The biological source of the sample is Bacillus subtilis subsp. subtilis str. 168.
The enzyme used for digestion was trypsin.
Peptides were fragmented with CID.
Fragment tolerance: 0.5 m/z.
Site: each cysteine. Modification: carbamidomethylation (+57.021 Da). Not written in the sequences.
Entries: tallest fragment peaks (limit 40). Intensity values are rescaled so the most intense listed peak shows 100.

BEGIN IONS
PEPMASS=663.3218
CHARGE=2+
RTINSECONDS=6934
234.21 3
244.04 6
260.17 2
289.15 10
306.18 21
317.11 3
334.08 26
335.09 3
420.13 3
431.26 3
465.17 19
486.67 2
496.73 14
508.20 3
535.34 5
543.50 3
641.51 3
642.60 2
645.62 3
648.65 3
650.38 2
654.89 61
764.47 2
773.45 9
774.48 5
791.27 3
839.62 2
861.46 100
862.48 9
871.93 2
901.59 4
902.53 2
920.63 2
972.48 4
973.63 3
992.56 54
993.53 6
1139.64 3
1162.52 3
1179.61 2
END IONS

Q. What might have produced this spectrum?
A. WFMPNDFQLK
Chance of being right: 0.99

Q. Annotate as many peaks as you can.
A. y2 = 260.17 | a2 = 306.18 | b2 = 334.08 | y7^2 = 431.26 | b3 = 465.17 | y8^2 = 496.73 | y4 = 535.34 | y5 = 650.38 | y6 = 764.47 | b6-H2O = 773.45 | b6-H2O iso1 = 774.48 | b6 = 791.27 | y7 = 861.46 | y7 iso1 = 862.48 | y8 = 992.56 | y8 iso1 = 993.53 | y9 = 1139.64 | b9-NH3 = 1162.52 | b9 = 1179.61

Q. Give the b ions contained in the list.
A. b2, b3, b6 and b9.

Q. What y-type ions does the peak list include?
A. y2, y4, y5, y6, y7, y8 and y9.

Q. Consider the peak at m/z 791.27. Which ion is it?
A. m/z 791.27 is assigned as b6, that is, the first 6 residues (WFMPND), charge 1+.

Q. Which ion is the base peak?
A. The signal at m/z 861.46 is annotated y7: the last 7 residues (PNDFQLK), charge 1+.